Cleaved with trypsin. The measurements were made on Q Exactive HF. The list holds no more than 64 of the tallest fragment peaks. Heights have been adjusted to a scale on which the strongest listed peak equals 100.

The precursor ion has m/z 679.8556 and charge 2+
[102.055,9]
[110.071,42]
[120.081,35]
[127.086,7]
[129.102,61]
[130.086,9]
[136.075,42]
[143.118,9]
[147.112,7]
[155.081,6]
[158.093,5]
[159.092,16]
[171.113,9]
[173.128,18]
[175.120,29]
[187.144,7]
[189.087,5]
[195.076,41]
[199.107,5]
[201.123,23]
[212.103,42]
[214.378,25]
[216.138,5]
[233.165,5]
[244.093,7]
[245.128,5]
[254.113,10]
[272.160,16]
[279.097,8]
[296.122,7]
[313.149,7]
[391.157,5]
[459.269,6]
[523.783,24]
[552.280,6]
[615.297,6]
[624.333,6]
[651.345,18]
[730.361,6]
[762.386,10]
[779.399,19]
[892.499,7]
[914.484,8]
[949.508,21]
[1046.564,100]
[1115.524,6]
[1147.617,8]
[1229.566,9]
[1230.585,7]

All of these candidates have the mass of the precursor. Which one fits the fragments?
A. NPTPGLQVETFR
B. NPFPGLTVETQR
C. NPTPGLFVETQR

It's A: NPTPGLQVETFR. Match counts for b and y ions: 11 for A, 3 for B and 9 for C.

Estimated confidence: 99%
Ion assignments: 1046.56 y(9); 212.10 b(2); 195.08 b(2)-NH3; 120.08 imm. F; 175.12 y(1); 523.78 y(9)++; 949.51 y(8); 779.40 y(6); 651.35 y(5); 762.39 y(6)-NH3; 171.11 GL internal; 102.06 imm. E; 143.12 GL-CO internal; 1147.62 y(10); 127.09 PG-CO internal; 313.15 b(3); 892.50 y(7); 296.12 b(3)-NH3; 155.08 PG internal; 624.33 PGLQVE internal; 552.28 y(4); 199.11 PT internal; 158.09 y(1)-NH3